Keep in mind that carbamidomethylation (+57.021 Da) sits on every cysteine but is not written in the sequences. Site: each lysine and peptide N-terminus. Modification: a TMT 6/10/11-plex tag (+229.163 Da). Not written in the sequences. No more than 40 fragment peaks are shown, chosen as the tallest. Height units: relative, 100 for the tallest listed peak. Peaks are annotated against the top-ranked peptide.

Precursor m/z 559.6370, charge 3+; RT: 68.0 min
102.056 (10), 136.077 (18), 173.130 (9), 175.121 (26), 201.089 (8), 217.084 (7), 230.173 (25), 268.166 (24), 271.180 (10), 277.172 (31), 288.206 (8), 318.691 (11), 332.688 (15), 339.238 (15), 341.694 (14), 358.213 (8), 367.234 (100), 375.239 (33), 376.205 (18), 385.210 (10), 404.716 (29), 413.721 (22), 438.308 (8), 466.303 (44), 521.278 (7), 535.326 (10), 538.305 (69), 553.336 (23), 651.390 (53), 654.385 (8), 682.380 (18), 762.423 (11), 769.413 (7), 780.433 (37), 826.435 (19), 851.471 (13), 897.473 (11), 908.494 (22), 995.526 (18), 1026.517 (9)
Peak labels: 175.121 is y1 +R, 288.206 is y2 +I, 375.239 is y3 +S, 538.305 is y4 +Y, 651.390 is y5 +L, 780.433 is y6 +E, 851.471 is y7 +A, 908.494 is y8 +G, 995.526 is y9 +S, 367.234 is b1 +H, 466.303 is b2 +V, 553.336 is b3 +S, 277.172 is b3++, 682.380 is b4 +E, 341.694 is b4++, 769.413 is b5 +S, 385.210 is b5++, 826.435 is b6 +G, 413.721 is b6++, 897.473 is b7 +A, 1026.517 is b8 +E, 271.180 is y2-NH3, 358.213 is y3-NH3, 521.278 is y4-NH3, 762.423 is y6-H2O, 535.326 is b3-H2O, 268.166 is b3-H2O++, 332.688 is b4-H2O++, 376.205 is b5-H2O++, 404.716 is b6-H2O++, 339.238 is a1, 438.308 is a2, 654.385 is a4, 201.089 is AE internal, 217.084 is SE internal, 102.056 is imm(E), 136.077 is imm(Y), 230.173 is tag ion
Proposed peptide: HVSESGAELYSIR
ID confidence: 99%
Mods: only the fixed ones; Chemical formula: C70[13C]4H118N19[15N]O24; Calculated monoisotopic mass: 1675.8732 Da; Intensity explained: 98%; Cleavages seen: 12 of 12; Organism: Desulfitobacterium hafniense

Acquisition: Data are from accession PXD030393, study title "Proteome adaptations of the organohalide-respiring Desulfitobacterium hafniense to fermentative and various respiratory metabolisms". This one is from Desulfitobacterium hafniense DCB-2. Sample details: strain: DCB-2; material: cells; extract: OFF-Gel peptide fraction; fraction: 05. The peptides come from proteins digested with trypsin. Fragmentation: HCD; instrument: Orbitrap Fusion Lumos.